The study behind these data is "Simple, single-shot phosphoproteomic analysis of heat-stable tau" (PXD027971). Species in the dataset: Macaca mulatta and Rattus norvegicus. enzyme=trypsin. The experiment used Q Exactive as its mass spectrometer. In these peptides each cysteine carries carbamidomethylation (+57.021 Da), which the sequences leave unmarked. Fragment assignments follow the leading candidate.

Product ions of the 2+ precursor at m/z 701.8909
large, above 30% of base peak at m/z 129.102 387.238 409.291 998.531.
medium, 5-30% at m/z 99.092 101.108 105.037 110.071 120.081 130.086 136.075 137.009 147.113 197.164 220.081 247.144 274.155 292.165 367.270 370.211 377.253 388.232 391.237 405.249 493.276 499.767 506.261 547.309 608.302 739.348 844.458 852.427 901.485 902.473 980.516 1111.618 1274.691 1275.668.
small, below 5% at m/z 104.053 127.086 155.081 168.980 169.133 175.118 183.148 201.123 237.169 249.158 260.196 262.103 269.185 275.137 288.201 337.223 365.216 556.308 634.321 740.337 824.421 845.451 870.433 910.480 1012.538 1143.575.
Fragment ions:
y1 +K: 147.11
y2 +L: 260.20
y3 +M: 391.24
y4 +D: 506.26
y5 +Q: 634.32
y7 +PL: 844.46
y8 +G: 901.49
y9 +P: 998.53
y9²⁺: 499.77
y10 +L: 1111.62
y10²⁺: 556.31
y11 +Y: 1274.69
b2 +KY: 292.17
b3 +L: 405.25
b9: 1012.54
b10 +M: 1143.58
y1-H2O: 129.10
y1-NH3: 130.09
y9-H2O: 980.52
y10-H2O²⁺: 547.31
b2-H2O: 274.16
b2-NH3: 275.14
b3-H2O: 387.24
a1: 101.11
a3: 377.25
int PG-CO: 127.09
int PG: 155.08
int LPGP: 365.22
int PGPLQ: 493.28
int PGPLQD: 608.30
M immonium: 104.05
Y immonium: 136.08
Best hit: KYLPGPLQDMLK
Assignment confidence: 0.99
Share of listed intensity explained: 67% | Bond coverage: 10 of 11 | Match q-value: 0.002 | Protein: Complexin-1 (CPLX1, H9FP10) | Observed mass: 1401.767 Da | Termini: one end was not made by the enzyme | Order not shown by the fragments: P6-L7